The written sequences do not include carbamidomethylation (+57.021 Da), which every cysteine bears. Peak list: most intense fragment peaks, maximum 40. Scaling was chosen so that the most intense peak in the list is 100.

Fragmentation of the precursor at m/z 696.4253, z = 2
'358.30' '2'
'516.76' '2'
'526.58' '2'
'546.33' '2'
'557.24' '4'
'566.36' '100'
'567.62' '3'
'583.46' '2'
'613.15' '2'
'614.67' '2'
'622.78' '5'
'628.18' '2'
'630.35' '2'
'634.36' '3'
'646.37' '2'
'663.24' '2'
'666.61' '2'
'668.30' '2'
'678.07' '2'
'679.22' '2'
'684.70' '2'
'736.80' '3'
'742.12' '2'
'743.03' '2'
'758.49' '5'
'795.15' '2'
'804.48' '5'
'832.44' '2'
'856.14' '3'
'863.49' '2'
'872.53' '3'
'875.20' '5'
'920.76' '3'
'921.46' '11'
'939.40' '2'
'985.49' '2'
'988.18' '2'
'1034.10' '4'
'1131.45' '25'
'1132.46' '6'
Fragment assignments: y7 at 758.49, y8 at 921.46, y10 at 1131.45, y10 2+ at 566.36, y11 2+ at 622.78, b5 at 634.36, b7 at 804.48, y10 M+1 at 1132.46
Peptide matches: {"FLPLYGLALKEK": 0.99}
Modified residues: none
Molecular formula: C69H110N14O16
Theoretical neutral mass: 1390.8224 Da
Backbone bonds with an ion: 5 of 11
From protein: Type IV pilus assembly protein PilM (C8U37_102109, A0A2T5IQB4)
Residues: 305-316
Taxon: Trichococcus patagoniensis
Stretches of unproven order: P3-L4, G6-L7, A8-K12

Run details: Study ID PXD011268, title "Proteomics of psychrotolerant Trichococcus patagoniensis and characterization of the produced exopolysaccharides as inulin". Sample source (organism): Trichococcus patagoniensis. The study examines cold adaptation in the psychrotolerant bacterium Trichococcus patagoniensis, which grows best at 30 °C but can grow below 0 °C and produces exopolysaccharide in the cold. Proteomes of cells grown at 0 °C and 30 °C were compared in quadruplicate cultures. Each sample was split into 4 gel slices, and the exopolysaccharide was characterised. Sample conditions: strain: DSM 18806T; material: cells; treatment: growth at 30 °C; extract: French press lysate, in-gel tryptic digest; fraction: gel slice c. The sample was digested using trypsin. Run on LTQ Orbitrap, fragmented with CID. Fragment tolerance: 0.5 m/z.